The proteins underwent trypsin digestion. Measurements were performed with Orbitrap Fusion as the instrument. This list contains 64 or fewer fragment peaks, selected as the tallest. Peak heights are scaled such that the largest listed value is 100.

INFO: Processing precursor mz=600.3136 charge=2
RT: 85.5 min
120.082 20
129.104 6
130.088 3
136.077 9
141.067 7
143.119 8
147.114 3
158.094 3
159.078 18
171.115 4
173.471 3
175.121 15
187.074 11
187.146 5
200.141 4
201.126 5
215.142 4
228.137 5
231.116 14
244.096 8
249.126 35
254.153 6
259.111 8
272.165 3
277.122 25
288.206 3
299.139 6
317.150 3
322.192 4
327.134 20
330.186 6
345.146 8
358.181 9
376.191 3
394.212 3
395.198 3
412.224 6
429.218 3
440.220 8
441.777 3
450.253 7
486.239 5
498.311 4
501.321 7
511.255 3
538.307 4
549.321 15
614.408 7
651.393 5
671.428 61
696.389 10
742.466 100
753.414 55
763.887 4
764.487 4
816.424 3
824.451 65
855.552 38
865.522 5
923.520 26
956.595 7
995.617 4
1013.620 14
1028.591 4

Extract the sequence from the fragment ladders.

The precursor at m/z 600.3136, charge 2+, has a neutral mass of 1198.613 Da.

Stepping through the y ions from the C-terminus, beginning from water plus a proton (19.018):
y1 175.121: +156.103 = R
y2 322.192: +147.071 = F
y3 450.253: +128.061 = Q
y4 549.321: +99.068 = V
y5 696.389: +147.068 = F
y6 753.414: +57.025 = G
y7 824.451: +71.037 = A
y8 923.520: +99.069 = V
Gap between the last y ion and the whole peptide (MH+): 276.10 = a gap (could be E + F, in either order)

b-ion series, N-terminus onward, starting at 1.007 (a proton):
b2 277.122: +276.115 = a gap (could be E + F, in either order)
b3 376.191: +99.069 = V

Partial sequence: {276.115}VAGFVQFR.

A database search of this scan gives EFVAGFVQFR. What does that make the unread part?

Gap 276.115 -> EF (276.111)
The peptide's calculated mass is 1198.613 Da.

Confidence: 99%
Annotated peaks: 120.082 immonium F, 158.094 y1-17, 175.121 y1, 228.137 internal VAG, 249.126 a2, 259.111 b2-18, 277.122 b2, 322.192 y2, 358.181 b3-18, 376.191 b3, 429.218 b4-18, 450.253 y3, 486.239 b5-18, 549.321 y4, 696.389 y5, 753.414 y6, 824.451 y7, 923.520 y8